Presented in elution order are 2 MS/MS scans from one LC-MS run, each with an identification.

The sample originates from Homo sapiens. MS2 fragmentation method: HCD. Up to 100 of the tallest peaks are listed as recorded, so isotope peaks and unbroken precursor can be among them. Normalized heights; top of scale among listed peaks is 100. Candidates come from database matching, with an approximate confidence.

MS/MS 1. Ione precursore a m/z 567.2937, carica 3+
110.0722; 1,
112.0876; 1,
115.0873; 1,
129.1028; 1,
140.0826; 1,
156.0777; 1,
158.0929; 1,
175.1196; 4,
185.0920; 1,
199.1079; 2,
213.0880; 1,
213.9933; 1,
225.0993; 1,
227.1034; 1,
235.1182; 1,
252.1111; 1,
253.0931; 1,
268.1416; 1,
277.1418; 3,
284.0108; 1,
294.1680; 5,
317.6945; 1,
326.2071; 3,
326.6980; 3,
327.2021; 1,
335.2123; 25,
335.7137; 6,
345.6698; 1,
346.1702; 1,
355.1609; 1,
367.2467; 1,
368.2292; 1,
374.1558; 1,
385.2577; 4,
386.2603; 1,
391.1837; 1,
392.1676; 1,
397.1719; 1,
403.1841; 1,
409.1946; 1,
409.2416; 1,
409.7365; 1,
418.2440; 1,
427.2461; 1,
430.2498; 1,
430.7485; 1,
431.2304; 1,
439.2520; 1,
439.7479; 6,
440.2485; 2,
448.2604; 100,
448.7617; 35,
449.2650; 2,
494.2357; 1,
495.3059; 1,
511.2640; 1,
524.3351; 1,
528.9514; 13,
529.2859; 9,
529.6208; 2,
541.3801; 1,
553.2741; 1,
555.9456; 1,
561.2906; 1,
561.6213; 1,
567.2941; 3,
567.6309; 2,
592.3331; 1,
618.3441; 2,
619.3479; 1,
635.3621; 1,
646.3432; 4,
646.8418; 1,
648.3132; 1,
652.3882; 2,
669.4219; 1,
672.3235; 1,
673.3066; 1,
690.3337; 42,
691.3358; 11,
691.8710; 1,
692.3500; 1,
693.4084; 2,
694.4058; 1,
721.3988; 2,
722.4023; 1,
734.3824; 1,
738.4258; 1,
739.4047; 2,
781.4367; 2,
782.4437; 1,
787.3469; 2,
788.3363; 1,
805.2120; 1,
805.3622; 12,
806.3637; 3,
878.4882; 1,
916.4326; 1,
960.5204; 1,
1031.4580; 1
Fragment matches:
m/z 110.0722: immonium H
m/z 112.0876: immonium R-NH3
m/z 158.0929: y1-NH3
m/z 175.1196: y1
m/z 185.0920: int(PS)
m/z 199.1079: int(PE-CO)
m/z 213.0880: int(PD)
m/z 225.0993: a2
m/z 227.1034: int(PE)
m/z 253.0931: b2
m/z 294.1680: int(HR)
m/z 326.6980: y5-NH3²⁺
m/z 327.2021: y5-NH3²⁺ 13C
m/z 335.2123: y5²⁺
m/z 335.7137: y5²⁺ 13C
m/z 345.6698: b6²⁺
m/z 346.1702: b6²⁺ 13C
m/z 355.1609: int(PEQ)
m/z 367.2467: y3-H2O
m/z 368.2292: y3-NH3
m/z 385.2577: y3
m/z 386.2603: y3 13C
m/z 391.1837: b3-H2O
m/z 392.1676: b3-NH3
m/z 397.1719: int(PSPD)
m/z 403.1841: b7²⁺
m/z 409.1946: b3
m/z 431.2304: y11³⁺
m/z 439.2520: y7-H2O²⁺
m/z 439.7479: y7-NH3²⁺
m/z 440.2485: y7-NH3²⁺ 13C
m/z 448.2604: y7²⁺
m/z 448.7617: y7²⁺ 13C
m/z 449.2650: y7²⁺ 13C2
m/z 495.3059: int(QRPL)
m/z 511.2640: int(PEQR)
m/z 524.3351: y4-NH3
m/z 528.9514: y13³⁺
m/z 529.2859: y13³⁺ 13C
m/z 529.6208: y13³⁺ 13C2
m/z 561.2906: parent-H2O³⁺
m/z 561.6213: parent-H2O³⁺ 13C
m/z 567.2941: parent³⁺
m/z 567.6309: parent³⁺ 13C
m/z 646.3432: y11²⁺
m/z 646.8418: y11²⁺ 13C
m/z 652.3882: y5-NH3
m/z 669.4219: y5
m/z 672.3235: b6-H2O
m/z 673.3066: b6-NH3
m/z 690.3337: b6
m/z 691.3358: b6 13C
m/z 721.3988: int(PEQRPL)
m/z 722.4023: int(PEQRPL) 13C
m/z 781.4367: y6-NH3
m/z 782.4437: y6-NH3 13C
m/z 787.3469: b7-H2O
m/z 788.3363: b7-NH3
m/z 805.3622: b7
m/z 806.3637: b7 13C
m/z 878.4882: y7-NH3
m/z 1031.4580: b9
Leading candidate: N[Deamidated]HRPSPDPEQRPLR
Confidence in the match: 0.90
Formula: C71H114N26O23
Mass error: +2.5 ppm
Bonds covered: 8 of 13
Taxon: Homo sapiens
Order not shown by the fragments: P4-P6, P8-E9, Q10-R11, P12-L13

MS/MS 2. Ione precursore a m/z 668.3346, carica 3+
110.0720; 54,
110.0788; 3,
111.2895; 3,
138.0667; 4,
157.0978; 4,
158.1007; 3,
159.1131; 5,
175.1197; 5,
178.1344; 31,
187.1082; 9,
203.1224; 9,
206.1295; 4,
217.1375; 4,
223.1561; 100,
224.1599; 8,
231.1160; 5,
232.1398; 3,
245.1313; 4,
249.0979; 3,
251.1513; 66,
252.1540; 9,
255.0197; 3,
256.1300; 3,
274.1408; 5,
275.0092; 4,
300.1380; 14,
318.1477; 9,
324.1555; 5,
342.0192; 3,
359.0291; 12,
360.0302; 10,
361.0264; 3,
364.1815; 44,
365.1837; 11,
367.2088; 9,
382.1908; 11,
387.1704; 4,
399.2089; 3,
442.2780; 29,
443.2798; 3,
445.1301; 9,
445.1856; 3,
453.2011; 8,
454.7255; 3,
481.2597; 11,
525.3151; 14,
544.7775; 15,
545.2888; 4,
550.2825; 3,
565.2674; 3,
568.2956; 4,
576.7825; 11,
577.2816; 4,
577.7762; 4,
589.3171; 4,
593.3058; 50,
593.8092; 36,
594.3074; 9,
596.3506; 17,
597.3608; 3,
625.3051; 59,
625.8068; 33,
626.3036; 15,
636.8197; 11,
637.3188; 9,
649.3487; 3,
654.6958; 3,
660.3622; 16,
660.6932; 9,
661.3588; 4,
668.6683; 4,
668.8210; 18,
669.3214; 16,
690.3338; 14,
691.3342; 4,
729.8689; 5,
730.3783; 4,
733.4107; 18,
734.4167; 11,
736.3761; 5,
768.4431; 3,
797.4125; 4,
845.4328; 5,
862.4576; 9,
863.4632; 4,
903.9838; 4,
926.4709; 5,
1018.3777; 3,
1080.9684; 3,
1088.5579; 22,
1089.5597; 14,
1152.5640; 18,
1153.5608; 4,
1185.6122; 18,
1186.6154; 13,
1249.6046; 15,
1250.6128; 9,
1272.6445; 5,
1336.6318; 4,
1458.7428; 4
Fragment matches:
m/z 110.0720: immonium H
m/z 159.1131: int(VS-CO)
m/z 175.1197: y1
m/z 187.1082: int(VS)
m/z 203.1224: int(MV-CO)
m/z 217.1375: int(IM-CO)
m/z 223.1561: a2
m/z 224.1599: a2 13C
m/z 231.1160: int(MV)
m/z 232.1398: y2
m/z 245.1313: int(IM)
m/z 251.1513: b2
m/z 252.1540: b2 13C
m/z 256.1300: int(SVS-H2O)
m/z 274.1408: int(SVS)
m/z 300.1380: int(MVS-H2O)
m/z 318.1477: int(MVS)
m/z 324.1555: int(PPE)
m/z 364.1815: b3-H2O
m/z 365.1837: b3-H2O 13C
m/z 367.2088: y7-CH4SO²⁺
m/z 382.1908: b3
m/z 399.2089: y7²⁺
m/z 442.2780: y4
m/z 443.2798: y4 13C
m/z 453.2011: int(PPEE)
m/z 454.7255: y8-H2O²⁺
m/z 481.2597: b4
m/z 525.3151: y5-CH4SO
m/z 544.7775: y10-CH4SO²⁺
m/z 550.2825: b5-H2O
m/z 568.2956: b5
m/z 576.7825: y10²⁺
m/z 577.2816: y10²⁺ 13C
m/z 589.3171: y5
m/z 593.3058: y11-CH4SO²⁺
m/z 593.8092: y11-CH4SO²⁺ 13C
m/z 594.3074: y11-CH4SO²⁺ 13C2
m/z 596.3506: y6-CH4SO
m/z 625.3051: y11²⁺
m/z 625.8068: y11²⁺ 13C
m/z 626.3036: y11²⁺ 13C2
m/z 649.3487: b6-H2O
m/z 660.3622: y6
m/z 733.4107: y7-CH4SO
m/z 734.4167: y7-CH4SO 13C
m/z 736.3761: b7-H2O
m/z 797.4125: y7
m/z 862.4576: y8-CH4SO
m/z 863.4632: y8-CH4SO 13C
m/z 926.4709: y8
m/z 1088.5579: y10-CH4SO
m/z 1089.5597: y10-CH4SO 13C
m/z 1152.5640: y10
m/z 1153.5608: y10 13C
m/z 1185.6122: y11-CH4SO
m/z 1186.6154: y11-CH4SO 13C
m/z 1249.6046: y11
m/z 1250.6128: y11 13C
m/z 1272.6445: y12-CH4SO
m/z 1336.6318: y12
m/z 1458.7428: y14-CH4SO
Leading candidate: HIMVSVSPPEEHAM[Oxidation]PIGR
Confidence in the match: 0.99
Formula: C86H139N25O26S2
Mass error: +2.8 ppm
Bonds covered: 14 of 17
Taxon: Homo sapiens
Order not shown by the fragments: H1-I2, P9-E10, P15-I16